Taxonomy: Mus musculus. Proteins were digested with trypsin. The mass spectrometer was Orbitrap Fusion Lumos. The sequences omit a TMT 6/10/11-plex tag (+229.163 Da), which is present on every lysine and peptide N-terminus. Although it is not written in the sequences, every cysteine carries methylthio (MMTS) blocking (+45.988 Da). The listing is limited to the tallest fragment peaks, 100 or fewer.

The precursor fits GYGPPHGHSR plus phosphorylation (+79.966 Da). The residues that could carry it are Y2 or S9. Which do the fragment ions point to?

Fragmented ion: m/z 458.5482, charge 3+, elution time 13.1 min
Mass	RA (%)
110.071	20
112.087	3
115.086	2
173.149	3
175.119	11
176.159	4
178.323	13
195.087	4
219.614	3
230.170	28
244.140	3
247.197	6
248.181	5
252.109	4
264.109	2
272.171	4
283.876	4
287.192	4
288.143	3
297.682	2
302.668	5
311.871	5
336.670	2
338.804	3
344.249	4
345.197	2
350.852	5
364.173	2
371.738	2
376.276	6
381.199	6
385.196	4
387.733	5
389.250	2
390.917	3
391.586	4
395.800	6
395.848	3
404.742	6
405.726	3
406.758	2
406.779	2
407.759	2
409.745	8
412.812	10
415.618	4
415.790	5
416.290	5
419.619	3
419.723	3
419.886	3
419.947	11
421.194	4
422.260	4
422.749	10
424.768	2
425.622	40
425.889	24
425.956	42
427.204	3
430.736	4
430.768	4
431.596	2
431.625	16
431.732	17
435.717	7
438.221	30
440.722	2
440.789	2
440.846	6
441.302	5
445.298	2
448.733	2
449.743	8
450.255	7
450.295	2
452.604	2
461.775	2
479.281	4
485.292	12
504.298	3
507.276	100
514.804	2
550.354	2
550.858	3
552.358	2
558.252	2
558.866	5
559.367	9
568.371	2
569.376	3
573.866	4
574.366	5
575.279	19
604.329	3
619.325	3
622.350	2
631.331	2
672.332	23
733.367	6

b2 at 450.255, b3 at 507.276 and b4 at 604.329 will fit S9 but will not fit Y2. Site assignment: S9 (GYGPPHGHS(ph)R).

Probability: 99%
Peak annotations:
- 175.12: y1
- 287.19: b1
- 450.26: b2
- 507.28: b3
- 604.33: b4
- 419.72: b6++
- 244.14: y2-H3PO4
- 381.20: y3-H3PO4
- 438.22: y4-H3PO4
- 219.61: y4-H3PO4++
- 575.28: y5-H3PO4
- 288.14: y5-H3PO4++
- 672.33: y6-H3PO4
- 336.67: y6-H3PO4++
- 385.20: y7-H3PO4++
- 422.26: a2
- 479.28: a3
- 425.89: p-H3PO4+++
- 110.07: imm(H)
- 112.09: imm(R-NH3)
- 230.17: cleaved tag